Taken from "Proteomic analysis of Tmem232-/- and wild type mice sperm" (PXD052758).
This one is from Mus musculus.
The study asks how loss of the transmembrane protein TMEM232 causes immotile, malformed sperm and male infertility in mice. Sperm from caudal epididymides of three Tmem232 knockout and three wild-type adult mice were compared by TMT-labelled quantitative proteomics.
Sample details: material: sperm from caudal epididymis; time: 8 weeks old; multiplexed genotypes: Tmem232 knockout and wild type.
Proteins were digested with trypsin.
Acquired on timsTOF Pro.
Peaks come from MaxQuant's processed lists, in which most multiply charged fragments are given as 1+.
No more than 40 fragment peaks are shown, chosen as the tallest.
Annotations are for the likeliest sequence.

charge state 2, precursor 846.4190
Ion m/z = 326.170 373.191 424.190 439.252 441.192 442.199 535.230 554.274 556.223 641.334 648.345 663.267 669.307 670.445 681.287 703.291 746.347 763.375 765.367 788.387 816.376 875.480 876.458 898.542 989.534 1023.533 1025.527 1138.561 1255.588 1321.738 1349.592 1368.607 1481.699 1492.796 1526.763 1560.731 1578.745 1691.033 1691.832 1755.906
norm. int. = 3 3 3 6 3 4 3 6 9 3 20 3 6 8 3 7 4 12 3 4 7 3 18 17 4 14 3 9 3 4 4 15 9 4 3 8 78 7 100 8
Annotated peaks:
y_5	648.345
y_6 +D	763.375
y_7 +L	876.458
y_8 +F	1023.533
y_9 +D	1138.561
y_11 +DD	1368.607
y_12 +L	1481.699
y_13 +P	1578.745
b_4	439.252
b_5 +D	554.274
b_6 +D	669.307
b_7 +F	816.376
y_6-17	746.347
y_13-18	1560.731
precursor	1691.832
PLD internal	326.170
PLDDD internal	556.223
PLDDDF internal	703.291
Peptide matches:
1) LPLDDDFLDC[Carbamidomethyl]LLSR - 99%
Formula: C74H118N18O25S
Bond coverage: 9 of 13
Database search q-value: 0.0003
From protein: EF-hand domain-containing family member C2 (Efhc2, Q9D485)
Residues: 667-680
Species: Mus musculus
Measured neutral mass: 1690.823 Da
Order not fixed by the main ion series: C10-R14